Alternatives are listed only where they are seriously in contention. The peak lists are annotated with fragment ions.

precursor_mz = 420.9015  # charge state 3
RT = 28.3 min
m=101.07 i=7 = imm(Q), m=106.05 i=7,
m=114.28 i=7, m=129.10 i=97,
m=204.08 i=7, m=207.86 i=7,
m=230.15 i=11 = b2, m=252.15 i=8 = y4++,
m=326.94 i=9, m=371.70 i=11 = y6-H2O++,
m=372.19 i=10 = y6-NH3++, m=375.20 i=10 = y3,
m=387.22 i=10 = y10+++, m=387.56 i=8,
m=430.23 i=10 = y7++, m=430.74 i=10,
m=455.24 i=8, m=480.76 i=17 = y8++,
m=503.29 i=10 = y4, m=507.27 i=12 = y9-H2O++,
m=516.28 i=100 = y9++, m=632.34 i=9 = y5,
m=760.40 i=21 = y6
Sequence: TKATVQEKAER - very strong, 99%
PTMs: none; Calculated mass: 1259.6834 Da; Matched intensity: 61%; Cleavages seen: 8 of 10; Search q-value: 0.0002; Measured neutral mass: 1259.683 Da; Order not shown by the fragments: A9-R11

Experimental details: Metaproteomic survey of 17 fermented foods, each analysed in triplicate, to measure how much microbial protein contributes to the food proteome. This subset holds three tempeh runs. Proteins were cut into peptides with trypsin. Fragment spectra were generated by HCD and measured on Orbitrap Exploris 480.